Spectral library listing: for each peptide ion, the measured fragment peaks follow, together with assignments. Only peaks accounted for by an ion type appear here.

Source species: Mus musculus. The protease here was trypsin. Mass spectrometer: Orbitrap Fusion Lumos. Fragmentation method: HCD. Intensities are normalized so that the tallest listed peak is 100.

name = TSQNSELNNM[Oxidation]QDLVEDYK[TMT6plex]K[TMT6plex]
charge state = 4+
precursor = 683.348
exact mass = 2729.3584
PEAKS
[161.092,15.0] a2+,[189.087,13.3] b2+,
[198.087,7.7] int(SQ-H2O),[199.071,7.1] int(SE-H2O),
[201.123,6.8] int(DL-CO),[202.082,9.9] int(NS),
[216.098,13.1] int(SQ),[217.082,7.0] int(SE),
[229.118,7.5] int(DL),[230.170,33.5] intact tag,
[243.109,6.9] int(QN),[244.092,11.1] int(QD),
[262.086,6.9] int(NM[Oxidation]),[312.130,7.4] int(SQN-H2O),
[330.141,7.5] int(SQN),[357.177,7.4] int(ELN),
[376.276,30.3] y1+,[391.128,9.1] int(M[Oxidation]QD),
[448.802,66.4] y3++,[506.316,30.2] y4++,
[506.817,32.3] y4++ isotope,[561.832,8.1] y5-H2O++,
[562.333,10.4] y5-H2O++ isotope,[570.837,94.8] y5++,
[620.371,95.3] y6++,[620.873,100.0] y6++ isotope,
[676.913,54.3] y7++,[677.415,69.0] y7++ isotope,
[734.427,51.6] y8++,[734.928,84.2] y8++ isotope,
[789.945,26.6] y9-NH3++,[790.446,32.6] y9-NH3++ isotope,
[798.456,22.1] y9++,[798.957,41.9] y9++ isotope,
[896.597,10.2] y3+,[1011.624,9.4] y4+,
[1140.666,12.4] y5+,[1141.671,14.0] y5+ isotope
//
Probability correct: 99%

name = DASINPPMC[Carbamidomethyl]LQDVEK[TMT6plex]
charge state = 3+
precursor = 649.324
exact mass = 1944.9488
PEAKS
[133.043,7.5] imm C(cam),[159.076,22.6] a2+,
[173.128,16.3] int(SI-CO),[187.071,24.6] b2+,
[201.106,7.7] int(PM-CO),[201.123,6.8] int(SI),
[228.134,5.9] int(IN),[229.100,7.6] int(PM),
[230.170,24.0] intact tag,[244.092,6.7] int(QD),
[246.108,4.3] a3+,[246.127,12.6] int(C[Carbamidomethyl]L-CO),
[256.093,42.9] b3-H2O+,[274.103,28.2] b3+,
[274.122,6.6] int(C[Carbamidomethyl]L),[292.078,3.9] int(MC[Carbamidomethyl]),
[315.166,5.9] int(SIN),[326.153,13.0] int(PPM),
[369.177,13.3] b4-H2O+,[376.276,61.2] y1+,
[389.131,15.3] int(PMC[Carbamidomethyl]),[486.184,20.0] int(PPMC[Carbamidomethyl]),
[487.308,9.6] y2-H2O+,[501.230,4.1] b5+,
[502.216,3.9] int(PMC[Carbamidomethyl]L),[505.318,100.0] y2+,
[599.268,10.1] int(PPMC[Carbamidomethyl]L),[604.386,46.0] y3+,
[630.274,4.0] int(PMC[Carbamidomethyl]LQ),[719.413,62.1] y4+,
[723.369,18.4] y10++,[727.326,12.3] int(PPMC[Carbamidomethyl]LQ),
[745.301,6.4] int(PMC[Carbamidomethyl]LQD),[829.460,4.8] y5-H2O+,
[830.446,14.7] y5-NH3+,[847.471,21.4] y5+,
[960.556,11.7] y6+,[1103.565,3.9] y7-NH3+,
[1120.584,7.2] y7+,[1251.625,3.9] y8+,
[1348.677,5.5] y9+
//
Probability correct: 99%

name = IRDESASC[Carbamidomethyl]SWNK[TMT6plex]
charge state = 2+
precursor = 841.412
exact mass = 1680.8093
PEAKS
[230.170,100.0] intact tag,[253.166,45.6] b2-NH3+,
[270.192,14.2] b2+,[368.193,11.9] b3-NH3+,
[376.276,48.2] y1+,[385.219,27.9] b3+,
[486.268,21.2] a4+,[490.319,43.6] y2+,
[514.262,25.9] b4+,[601.295,5.6] b5+,
[676.398,36.7] y3+,[763.430,36.5] y4+,
[776.357,20.8] y11-NH3++,[784.871,14.4] y11++,
[832.406,27.7] parent-H2O++,[891.401,8.4] a8+,
[919.390,10.6] b8+,[923.460,34.9] y5+,
[978.428,9.0] a9+,[993.471,7.0] y6-NH3+,
[1006.425,13.3] b9+,[1010.493,54.8] y6+,
[1081.527,30.3] y7+,[1164.508,26.8] a10+,
[1168.562,36.4] y8+,[1192.504,12.4] b10+,
[1278.557,9.0] a11+,[1297.605,26.8] y9+,
[1306.548,29.6] b11+,[1394.612,6.9] y10-H2O+,
[1395.609,7.1] y10-NH3+,[1412.631,45.1] y10+
//
Probability correct: 99%